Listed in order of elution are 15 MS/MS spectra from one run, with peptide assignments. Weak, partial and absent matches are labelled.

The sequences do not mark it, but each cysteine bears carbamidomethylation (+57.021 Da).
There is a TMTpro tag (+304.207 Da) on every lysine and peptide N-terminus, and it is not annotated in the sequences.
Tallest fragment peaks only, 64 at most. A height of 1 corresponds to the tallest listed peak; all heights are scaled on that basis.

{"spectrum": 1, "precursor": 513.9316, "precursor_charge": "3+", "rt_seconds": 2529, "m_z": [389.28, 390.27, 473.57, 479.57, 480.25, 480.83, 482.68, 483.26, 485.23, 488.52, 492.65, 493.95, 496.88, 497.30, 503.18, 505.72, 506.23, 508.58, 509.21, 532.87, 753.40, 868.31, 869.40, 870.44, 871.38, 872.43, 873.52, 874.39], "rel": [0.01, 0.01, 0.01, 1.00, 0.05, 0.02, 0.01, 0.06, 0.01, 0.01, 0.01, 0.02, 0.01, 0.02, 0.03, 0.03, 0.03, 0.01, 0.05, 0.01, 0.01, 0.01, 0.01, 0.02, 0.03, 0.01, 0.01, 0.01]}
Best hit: unknown

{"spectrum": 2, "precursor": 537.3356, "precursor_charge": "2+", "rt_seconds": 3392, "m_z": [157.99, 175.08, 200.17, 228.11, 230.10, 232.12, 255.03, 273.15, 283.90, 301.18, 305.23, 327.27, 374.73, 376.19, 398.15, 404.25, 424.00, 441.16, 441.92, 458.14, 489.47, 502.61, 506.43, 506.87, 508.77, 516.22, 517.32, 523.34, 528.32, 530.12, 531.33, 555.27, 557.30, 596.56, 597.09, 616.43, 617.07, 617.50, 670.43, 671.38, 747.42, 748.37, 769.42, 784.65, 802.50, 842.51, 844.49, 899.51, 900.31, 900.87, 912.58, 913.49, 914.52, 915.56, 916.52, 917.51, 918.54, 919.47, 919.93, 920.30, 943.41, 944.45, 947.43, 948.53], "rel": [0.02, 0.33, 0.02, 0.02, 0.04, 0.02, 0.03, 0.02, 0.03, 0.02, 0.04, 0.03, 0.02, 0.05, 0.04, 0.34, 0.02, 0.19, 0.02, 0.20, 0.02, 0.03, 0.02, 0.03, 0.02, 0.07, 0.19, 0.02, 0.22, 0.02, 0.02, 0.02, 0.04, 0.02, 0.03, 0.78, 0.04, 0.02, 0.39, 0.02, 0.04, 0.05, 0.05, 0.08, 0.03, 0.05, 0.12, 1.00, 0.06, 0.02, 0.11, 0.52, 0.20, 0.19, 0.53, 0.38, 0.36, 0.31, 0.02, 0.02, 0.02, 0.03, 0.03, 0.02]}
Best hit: VLVPADR
Match probability: 0.65
Peak assignments:
y1-NH3: 157.99
y1: 175.08
y2-NH3: 273.15
a1: 376.19
b1: 404.25
y4-NH3: 441.16
y4: 458.14
b2: 517.32
precursor-H2O^2: 528.32
y5: 557.30
b3: 616.43
y6: 670.43
y6+i: 671.38
b6: 899.51
b6+i: 900.31

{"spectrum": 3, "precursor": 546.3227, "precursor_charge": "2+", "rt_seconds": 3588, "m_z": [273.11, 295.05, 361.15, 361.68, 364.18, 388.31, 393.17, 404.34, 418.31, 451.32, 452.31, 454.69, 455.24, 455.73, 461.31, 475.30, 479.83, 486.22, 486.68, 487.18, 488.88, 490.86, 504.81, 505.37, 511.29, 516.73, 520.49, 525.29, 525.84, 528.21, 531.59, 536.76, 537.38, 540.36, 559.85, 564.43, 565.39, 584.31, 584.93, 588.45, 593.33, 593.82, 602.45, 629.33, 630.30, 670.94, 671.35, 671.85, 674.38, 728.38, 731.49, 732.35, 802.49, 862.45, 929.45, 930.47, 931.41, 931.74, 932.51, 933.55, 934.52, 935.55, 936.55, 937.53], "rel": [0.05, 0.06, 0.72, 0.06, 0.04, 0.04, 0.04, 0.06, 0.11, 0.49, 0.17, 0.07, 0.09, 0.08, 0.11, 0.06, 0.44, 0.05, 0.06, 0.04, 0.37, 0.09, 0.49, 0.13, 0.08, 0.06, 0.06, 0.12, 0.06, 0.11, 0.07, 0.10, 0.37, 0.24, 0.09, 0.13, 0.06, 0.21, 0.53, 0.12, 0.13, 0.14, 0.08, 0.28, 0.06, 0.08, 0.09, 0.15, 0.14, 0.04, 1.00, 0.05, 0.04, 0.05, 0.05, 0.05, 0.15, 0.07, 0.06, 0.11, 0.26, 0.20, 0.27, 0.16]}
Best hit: LLAEARD
Match probability: 0.55
Peak assignments:
y2-NH3: 273.11
y3: 361.15
b1: 418.31
b6^2: 479.83
b2: 531.59
precursor-H2O^2: 537.38
b3-H2O: 584.31
b3: 602.45
y6: 674.38
b4: 731.49
b4+i: 732.35
b5: 802.49

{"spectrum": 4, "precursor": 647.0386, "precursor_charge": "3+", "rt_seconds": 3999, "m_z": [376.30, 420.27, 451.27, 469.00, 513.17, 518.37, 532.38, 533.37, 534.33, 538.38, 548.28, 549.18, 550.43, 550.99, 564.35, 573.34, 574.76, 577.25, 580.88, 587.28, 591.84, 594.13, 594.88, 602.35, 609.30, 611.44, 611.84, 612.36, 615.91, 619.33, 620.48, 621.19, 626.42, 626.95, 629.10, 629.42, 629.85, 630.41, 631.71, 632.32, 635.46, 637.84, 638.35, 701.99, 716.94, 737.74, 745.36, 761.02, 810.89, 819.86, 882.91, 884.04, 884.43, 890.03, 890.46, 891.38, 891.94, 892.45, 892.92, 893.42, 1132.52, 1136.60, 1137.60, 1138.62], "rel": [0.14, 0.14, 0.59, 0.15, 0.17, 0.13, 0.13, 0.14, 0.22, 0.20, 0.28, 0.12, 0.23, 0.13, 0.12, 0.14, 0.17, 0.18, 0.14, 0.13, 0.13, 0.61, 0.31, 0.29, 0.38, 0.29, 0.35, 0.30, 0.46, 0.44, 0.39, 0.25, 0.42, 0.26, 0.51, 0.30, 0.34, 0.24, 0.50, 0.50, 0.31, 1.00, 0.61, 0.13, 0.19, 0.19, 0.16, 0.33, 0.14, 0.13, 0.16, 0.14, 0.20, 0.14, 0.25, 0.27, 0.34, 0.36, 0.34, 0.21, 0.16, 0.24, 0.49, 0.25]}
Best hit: none found

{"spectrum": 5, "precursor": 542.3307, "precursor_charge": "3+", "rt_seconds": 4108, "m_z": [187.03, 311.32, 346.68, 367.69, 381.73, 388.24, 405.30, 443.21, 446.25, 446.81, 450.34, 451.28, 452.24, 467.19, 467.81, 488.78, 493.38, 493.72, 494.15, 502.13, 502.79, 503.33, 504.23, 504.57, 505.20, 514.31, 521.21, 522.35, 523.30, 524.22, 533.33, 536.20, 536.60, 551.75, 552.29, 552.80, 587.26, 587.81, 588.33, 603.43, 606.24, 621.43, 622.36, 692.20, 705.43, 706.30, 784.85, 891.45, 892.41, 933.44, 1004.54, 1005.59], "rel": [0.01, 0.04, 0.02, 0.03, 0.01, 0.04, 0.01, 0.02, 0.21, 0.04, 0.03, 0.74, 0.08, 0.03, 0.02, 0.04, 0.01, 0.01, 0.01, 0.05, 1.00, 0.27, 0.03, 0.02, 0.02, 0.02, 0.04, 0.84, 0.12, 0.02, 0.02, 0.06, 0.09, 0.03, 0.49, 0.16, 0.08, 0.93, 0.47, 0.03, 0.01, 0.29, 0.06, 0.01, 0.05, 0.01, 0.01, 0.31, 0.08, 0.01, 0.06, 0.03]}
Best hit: unidentified

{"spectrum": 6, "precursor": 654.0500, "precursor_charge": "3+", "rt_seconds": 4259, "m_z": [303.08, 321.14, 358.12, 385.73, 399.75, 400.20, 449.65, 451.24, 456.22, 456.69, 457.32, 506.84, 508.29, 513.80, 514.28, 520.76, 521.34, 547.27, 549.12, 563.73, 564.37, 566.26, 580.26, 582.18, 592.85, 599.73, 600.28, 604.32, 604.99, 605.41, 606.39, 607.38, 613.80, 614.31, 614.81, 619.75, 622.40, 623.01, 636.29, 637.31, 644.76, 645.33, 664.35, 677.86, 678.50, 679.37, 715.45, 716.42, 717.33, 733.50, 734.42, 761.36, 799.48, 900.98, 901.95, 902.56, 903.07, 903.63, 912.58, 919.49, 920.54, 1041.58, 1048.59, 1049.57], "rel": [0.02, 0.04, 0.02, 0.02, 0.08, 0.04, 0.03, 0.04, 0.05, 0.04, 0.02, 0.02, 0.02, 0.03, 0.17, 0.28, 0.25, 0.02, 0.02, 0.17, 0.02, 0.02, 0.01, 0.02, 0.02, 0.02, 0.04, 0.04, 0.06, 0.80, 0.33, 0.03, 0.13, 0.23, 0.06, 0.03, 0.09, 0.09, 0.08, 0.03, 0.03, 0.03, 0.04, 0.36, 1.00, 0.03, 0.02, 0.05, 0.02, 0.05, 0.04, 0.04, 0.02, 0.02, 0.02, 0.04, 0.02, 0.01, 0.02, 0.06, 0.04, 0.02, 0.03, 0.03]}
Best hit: no confident match

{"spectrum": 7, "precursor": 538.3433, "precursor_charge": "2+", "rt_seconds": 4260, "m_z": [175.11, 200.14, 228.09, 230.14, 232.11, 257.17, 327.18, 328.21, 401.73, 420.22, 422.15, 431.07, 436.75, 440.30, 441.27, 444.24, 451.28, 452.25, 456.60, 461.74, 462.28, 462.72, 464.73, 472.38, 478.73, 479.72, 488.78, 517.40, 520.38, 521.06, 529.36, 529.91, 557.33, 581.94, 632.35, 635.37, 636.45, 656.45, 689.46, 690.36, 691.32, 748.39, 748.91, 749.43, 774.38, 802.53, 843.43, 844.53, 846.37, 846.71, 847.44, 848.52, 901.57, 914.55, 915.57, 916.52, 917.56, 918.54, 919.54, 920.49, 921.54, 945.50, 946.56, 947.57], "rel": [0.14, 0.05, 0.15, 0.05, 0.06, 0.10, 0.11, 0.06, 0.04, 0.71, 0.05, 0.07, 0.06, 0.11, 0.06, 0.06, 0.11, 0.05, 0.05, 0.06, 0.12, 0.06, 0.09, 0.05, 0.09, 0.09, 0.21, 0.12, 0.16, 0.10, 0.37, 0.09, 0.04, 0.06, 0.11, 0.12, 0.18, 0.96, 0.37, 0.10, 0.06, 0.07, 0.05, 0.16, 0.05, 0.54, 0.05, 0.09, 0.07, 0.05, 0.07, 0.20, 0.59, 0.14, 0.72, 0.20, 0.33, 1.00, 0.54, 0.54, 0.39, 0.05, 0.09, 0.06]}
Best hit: DVLGIVR
Match probability: 0.90
Modified residues: only the fixed ones
Elemental formula: C42[13C]7H87N11[15N]2O13
Calculated mass: 1074.6722 Da
Mass error: -0.1 ppm
Species: Streptomyces formicae
Residues the ladder does not order: none
Peak assignments:
y1: 175.11
y2-NH3: 257.17
b1: 420.22
y4: 444.24
precursor-H2O^2: 529.36
y5: 557.33
b3: 632.35
y6: 656.45
b4: 689.46
b4+i: 690.36
b5: 802.53
b6: 901.57

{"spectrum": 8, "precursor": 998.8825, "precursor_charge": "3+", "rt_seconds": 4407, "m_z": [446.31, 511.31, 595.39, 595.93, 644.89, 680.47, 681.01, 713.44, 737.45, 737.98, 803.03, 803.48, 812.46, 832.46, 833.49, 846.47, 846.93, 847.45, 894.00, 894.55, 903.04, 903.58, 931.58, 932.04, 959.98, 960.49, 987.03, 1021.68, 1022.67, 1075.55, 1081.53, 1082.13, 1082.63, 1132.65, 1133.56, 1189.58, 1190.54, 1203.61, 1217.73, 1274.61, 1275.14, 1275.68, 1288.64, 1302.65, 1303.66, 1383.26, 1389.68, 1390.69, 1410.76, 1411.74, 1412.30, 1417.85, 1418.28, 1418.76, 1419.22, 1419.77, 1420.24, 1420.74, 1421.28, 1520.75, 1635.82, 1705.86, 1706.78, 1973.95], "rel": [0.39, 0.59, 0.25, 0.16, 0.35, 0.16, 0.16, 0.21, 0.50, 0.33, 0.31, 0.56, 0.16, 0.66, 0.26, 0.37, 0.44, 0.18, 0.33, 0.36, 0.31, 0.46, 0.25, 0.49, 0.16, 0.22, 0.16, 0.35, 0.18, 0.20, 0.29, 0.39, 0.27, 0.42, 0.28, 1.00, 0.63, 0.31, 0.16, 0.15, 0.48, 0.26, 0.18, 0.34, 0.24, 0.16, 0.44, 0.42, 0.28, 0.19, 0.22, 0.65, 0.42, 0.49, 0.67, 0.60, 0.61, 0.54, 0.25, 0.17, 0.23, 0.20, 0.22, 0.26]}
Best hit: unknown

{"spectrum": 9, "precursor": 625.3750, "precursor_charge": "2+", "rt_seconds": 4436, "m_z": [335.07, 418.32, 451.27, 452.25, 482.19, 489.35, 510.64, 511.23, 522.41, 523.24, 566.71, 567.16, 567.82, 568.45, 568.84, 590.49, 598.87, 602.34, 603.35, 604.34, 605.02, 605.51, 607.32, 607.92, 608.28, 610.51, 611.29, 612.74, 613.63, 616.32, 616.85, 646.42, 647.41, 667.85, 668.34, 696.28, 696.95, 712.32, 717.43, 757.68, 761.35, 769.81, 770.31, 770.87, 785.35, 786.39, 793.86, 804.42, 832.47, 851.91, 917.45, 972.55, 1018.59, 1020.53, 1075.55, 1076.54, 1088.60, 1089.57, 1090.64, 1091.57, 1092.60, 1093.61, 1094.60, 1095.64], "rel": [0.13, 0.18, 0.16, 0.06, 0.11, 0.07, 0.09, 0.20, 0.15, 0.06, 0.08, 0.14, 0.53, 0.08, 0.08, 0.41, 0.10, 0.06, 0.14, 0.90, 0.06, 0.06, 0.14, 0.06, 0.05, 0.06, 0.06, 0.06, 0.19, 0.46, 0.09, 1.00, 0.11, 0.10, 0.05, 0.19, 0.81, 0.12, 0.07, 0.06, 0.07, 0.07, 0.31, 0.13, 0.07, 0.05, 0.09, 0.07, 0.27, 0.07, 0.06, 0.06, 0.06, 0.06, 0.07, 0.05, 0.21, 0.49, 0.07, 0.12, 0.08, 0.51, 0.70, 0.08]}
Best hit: LADLSLTGR
Match probability: 0.98
Modified residues: only the fixed ones
Elemental formula: C48[13C]7H97N13[15N]2O17
Calculated mass: 1248.7362 Da
Mass error: -0.6 ppm
Species: Streptomyces formicae
Residues the ladder does not order: none
Peak assignments:
b1: 418.32
b2: 489.35
b3: 604.34
precursor-H2O^2: 616.32
y6: 646.42
y6+i: 647.41
b4: 717.43
y7: 761.35
b5: 804.42
y8: 832.47
b6: 917.45
b7: 1018.59
b8: 1075.55
b8+i: 1076.54

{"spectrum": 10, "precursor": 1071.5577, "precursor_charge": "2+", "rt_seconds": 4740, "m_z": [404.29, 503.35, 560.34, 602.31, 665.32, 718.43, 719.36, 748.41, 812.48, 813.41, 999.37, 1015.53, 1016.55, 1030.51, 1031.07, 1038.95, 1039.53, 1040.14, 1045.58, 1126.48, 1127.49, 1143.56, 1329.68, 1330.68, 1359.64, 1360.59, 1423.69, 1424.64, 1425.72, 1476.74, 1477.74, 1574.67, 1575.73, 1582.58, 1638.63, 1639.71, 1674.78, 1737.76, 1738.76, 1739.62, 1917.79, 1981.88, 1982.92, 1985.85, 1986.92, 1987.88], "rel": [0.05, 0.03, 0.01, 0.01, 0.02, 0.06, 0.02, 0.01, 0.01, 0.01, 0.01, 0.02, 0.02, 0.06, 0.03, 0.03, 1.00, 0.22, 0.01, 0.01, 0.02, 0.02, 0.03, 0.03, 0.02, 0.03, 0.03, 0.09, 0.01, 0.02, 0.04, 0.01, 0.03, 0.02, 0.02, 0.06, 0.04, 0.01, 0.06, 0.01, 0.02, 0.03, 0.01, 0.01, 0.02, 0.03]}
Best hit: no peptide assigned

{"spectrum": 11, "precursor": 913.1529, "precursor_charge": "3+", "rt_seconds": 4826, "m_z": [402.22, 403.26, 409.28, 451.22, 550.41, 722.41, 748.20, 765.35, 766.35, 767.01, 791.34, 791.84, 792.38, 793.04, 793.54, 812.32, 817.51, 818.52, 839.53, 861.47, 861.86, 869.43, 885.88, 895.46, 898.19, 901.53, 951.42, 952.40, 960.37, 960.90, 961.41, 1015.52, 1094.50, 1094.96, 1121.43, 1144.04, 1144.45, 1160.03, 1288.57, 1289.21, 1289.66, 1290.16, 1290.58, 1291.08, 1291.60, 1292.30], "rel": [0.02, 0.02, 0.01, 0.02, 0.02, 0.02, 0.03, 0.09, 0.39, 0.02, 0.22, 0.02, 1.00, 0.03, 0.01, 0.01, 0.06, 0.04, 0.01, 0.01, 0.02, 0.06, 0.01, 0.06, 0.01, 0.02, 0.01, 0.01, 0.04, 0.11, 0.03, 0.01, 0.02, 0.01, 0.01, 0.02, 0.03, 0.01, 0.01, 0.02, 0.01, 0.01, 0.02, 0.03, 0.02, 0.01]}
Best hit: no confident match

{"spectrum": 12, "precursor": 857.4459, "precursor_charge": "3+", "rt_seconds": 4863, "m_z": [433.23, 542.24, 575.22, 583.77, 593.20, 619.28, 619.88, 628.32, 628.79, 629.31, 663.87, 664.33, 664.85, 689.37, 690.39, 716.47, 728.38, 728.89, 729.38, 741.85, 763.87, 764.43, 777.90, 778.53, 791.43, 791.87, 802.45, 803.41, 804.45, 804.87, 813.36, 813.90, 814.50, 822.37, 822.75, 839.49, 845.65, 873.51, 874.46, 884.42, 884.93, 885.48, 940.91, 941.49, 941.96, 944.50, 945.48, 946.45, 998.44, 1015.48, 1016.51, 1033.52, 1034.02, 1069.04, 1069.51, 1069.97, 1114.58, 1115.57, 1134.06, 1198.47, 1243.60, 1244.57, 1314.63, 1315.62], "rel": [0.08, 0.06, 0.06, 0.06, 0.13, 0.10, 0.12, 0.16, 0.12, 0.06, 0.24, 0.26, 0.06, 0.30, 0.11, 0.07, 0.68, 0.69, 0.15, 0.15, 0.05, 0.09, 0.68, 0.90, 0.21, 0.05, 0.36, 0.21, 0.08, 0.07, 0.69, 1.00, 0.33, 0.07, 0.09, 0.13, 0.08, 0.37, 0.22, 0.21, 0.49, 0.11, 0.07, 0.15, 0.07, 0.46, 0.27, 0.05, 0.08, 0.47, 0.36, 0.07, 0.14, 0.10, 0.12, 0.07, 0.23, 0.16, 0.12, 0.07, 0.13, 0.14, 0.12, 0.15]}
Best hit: no confident match

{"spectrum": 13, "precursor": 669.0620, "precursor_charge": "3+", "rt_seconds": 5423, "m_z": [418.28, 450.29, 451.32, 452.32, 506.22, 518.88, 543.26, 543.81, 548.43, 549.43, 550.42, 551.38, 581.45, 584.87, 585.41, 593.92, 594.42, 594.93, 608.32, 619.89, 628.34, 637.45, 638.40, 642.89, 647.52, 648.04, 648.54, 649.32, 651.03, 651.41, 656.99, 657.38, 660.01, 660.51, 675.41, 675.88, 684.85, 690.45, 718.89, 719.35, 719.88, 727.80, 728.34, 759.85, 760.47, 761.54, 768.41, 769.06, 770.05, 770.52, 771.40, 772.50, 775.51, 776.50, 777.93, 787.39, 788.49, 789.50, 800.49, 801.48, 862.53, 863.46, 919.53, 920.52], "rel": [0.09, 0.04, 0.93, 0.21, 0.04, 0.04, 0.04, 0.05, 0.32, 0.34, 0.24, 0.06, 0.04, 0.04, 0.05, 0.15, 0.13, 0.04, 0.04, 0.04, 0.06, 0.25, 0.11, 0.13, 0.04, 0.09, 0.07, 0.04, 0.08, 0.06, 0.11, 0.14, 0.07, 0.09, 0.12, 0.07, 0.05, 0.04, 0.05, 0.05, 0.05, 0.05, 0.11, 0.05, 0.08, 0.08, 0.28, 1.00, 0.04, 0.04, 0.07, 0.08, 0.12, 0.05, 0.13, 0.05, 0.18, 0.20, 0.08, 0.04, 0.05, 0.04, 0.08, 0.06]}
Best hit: unassigned

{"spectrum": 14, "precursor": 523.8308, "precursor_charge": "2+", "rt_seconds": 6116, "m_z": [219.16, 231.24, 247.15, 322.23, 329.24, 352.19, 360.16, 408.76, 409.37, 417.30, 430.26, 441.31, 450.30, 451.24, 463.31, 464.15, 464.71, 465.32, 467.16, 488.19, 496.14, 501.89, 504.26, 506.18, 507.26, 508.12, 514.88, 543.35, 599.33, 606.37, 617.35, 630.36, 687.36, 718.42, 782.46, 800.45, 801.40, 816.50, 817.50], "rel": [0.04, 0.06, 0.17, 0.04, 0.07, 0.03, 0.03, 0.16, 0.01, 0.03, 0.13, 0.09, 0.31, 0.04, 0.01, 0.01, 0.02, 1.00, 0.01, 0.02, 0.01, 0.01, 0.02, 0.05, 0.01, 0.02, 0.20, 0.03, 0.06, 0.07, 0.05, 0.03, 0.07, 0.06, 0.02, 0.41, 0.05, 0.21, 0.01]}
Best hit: GPFPIIV
Match probability: 0.25
Peak assignments:
y2: 231.24
y4 or b2-H2O: 441.31
precursor-H2O^2: 514.88
b3: 606.37
b5: 816.50
b5+i: 817.50

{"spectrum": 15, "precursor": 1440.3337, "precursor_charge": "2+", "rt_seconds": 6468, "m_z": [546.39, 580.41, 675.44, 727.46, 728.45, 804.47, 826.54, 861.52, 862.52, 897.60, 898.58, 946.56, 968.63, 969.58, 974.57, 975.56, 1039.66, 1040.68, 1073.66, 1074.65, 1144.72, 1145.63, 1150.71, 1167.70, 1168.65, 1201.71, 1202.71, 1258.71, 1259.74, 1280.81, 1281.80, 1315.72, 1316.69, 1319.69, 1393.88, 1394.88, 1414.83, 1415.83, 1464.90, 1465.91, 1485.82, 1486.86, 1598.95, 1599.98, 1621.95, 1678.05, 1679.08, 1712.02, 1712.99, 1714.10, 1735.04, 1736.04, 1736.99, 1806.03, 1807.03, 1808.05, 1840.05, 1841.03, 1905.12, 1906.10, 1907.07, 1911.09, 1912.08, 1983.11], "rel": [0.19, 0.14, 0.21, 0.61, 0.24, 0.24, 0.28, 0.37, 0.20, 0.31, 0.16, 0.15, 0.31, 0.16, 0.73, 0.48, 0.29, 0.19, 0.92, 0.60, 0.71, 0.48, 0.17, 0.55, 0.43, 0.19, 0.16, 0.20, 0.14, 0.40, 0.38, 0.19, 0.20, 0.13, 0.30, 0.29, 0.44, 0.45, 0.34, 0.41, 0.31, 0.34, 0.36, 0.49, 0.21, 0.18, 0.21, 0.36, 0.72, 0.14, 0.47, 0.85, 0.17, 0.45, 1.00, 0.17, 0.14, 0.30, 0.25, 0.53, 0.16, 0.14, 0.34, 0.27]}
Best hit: not identified

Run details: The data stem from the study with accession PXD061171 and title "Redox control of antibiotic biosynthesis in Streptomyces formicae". The sample was prepared from Streptomyces formicae. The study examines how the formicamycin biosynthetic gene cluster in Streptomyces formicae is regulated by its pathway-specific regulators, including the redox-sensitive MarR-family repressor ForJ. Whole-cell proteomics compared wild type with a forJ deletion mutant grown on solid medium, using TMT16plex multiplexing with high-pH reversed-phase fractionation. Conditions of this sample: material: whole-cell biomass; medium: SFM agar; time: 5 days growth. Cleavage enzyme: trypsin. Measured on Orbitrap Eclipse (CID). The fragment scans are low resolution (about ±0.5 m/z).